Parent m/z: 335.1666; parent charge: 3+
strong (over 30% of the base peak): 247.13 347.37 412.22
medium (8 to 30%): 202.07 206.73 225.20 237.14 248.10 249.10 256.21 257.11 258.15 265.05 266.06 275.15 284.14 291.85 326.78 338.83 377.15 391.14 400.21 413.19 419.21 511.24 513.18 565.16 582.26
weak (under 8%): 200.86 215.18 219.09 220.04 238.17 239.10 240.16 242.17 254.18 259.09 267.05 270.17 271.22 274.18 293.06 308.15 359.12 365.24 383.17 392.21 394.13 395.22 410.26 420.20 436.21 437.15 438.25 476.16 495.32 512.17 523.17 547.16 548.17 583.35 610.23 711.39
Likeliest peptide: EYEAVHQK
Chance of being right: 0.99
Mods: none | Molecular formula: C44H66N12O15 | Error: +0.9 ppm | Intensity explained: 51% | Cleavages seen: 5 of 7 | Protein's organism: Bacillus subtilis | Measured neutral mass: 1002.478 Da | Residues the ladder does not order: E1-Y2, Q7-K8
Ion assignments:
- 206.73: y3 2+
- 247.13: b4 2+
- 256.21: y4 2+
- 257.11: y2-H2O
- 258.15: y2-NH3
- 265.05: a2
- 275.15: y2
- 291.85: y5 2+
- 347.37: y6-H2O 2+
- 412.22: y3
- 413.19: y3 13C
- 511.24: y4
- 512.17: y4 13C
- 582.26: y5
- 583.35: y5 13C
- 711.39: y6

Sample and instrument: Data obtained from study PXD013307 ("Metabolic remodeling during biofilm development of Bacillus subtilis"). Organism(s): Bacillus subtilis subsp. subtilis NCIB 3610 = ATCC 6051 = DSM 10. Experimental condition: strain: NCIB 3610; material: pellicle biofilm cells; time: 32 h. Proteolytic enzyme: trypsin. How were the ions fragmented? By HCD. Expect fragment mass errors of up to 0.5 m/z.